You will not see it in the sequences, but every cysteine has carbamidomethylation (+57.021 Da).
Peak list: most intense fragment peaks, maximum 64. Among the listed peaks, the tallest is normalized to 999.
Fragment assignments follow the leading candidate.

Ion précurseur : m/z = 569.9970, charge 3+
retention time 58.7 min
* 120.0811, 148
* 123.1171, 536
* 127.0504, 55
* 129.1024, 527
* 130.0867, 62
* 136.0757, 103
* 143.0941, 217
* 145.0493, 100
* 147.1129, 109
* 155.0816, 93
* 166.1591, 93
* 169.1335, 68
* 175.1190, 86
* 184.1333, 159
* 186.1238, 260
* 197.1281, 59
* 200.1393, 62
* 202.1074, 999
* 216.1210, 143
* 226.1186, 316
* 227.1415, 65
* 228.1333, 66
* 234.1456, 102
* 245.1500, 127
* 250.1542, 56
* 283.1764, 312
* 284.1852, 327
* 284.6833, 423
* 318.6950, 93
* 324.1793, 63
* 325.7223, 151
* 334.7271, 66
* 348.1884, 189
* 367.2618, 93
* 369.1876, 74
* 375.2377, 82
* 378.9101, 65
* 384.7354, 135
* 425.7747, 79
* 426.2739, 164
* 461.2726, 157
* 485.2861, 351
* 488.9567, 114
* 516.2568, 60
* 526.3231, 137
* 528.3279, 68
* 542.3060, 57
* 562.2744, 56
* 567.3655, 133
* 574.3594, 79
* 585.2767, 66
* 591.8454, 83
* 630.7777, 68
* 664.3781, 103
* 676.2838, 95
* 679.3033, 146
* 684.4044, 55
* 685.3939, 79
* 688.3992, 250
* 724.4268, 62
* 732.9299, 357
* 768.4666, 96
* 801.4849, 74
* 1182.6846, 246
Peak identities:
b2-H2O 127.0504
y1-H2O 129.1024
y1-NH3 130.0867
y1 147.1129
b3-H2O 226.1186
y2 234.1456
int PGK 283.1764
y3 348.1884
y4 461.2726
y14^3 488.9567
y5 574.3594
y11^2 591.8454
y13^2 684.4044
y6 688.3992
y14^2 732.9299
y7 801.4849
y11 1182.6846
Rank 1: GSVPGKPGNLLNIINSK (secure, 99%)
Modified residues: none; Error: +0.7 ppm; Intensity explained: 31%; Cleavages seen: 10 of 16; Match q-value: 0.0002; From protein: Large ribosomal subunit protein uL3c (rpl3, D1J752); Location: 191-207; Precursor neutral mass: 1706.969 Da

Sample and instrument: The biological material was derived from Ectocarpus siliculosus. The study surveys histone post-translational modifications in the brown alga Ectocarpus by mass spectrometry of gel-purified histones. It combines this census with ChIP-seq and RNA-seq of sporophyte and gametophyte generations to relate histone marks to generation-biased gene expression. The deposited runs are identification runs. Recorded for this sample: strain: Ec32; material: histones from isolated nuclei; extract: acid-extracted histones, SDS-PAGE gel band, protease digest. The peptides come from proteins digested with trypsin. Data were collected with HCD fragmentation on Q Exactive HF-X.